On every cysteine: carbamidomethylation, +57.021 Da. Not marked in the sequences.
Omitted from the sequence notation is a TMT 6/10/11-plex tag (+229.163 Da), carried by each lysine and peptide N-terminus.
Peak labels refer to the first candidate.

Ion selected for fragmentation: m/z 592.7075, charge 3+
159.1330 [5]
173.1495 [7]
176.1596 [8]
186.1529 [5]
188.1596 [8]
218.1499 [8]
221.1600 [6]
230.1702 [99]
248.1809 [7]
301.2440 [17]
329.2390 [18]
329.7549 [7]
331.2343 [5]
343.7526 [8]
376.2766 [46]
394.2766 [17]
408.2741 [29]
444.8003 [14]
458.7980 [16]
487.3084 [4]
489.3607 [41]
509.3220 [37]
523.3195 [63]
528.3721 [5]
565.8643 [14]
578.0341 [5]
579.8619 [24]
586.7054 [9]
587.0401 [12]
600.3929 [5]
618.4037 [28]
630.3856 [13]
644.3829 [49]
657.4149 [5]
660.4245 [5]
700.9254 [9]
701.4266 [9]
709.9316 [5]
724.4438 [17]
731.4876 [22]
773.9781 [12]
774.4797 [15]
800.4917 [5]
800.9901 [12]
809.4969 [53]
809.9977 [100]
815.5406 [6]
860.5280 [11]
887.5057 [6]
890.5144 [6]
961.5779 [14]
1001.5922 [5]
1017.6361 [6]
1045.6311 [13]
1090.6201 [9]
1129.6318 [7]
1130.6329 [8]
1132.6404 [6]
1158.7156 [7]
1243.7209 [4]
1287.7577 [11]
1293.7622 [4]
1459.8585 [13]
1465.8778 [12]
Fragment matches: 376.2766: y1 +K; 489.3607: y2 +L; 618.4037: y3 +E; 731.4876: y4 +L; 860.5280: y5 +E; 961.5779: y6 +T; 1090.6201: y7 +E; 724.4438: y8++ +K; 329.2390: b1 +V; 343.7526: b2++ +K; 815.5406: b3 +E; 408.2741: b3++; 458.7980: b4++ +T; 1045.6311: b5 +E; 523.3195: b5++; 1158.7156: b6 +L; 579.8619: b6++; 1287.7577: b7 +E; 644.3829: b7++; 700.9254: b8++ +L; 600.3929: y3-H2O; 301.2440: a1; 1017.6361: a5; 586.7054: prec-H2O+++; 487.3084: int(KE); 230.1702: tag ion; 587.0401: prec-H2O+++ iso1; 701.4266: b8++ iso1
Putative peptide: VKETELELK, 0.99
Molecular formula: C72[13C]12H145N14[15N]3O23; Mass error: -0.3 ppm; Neutral mass: 1775.101 Da

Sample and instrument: The sample material stems from Rattus norvegicus. Recorded for this sample: material: whole brain. The proteins had been digested by trypsin. Setup: Orbitrap Fusion, HCD.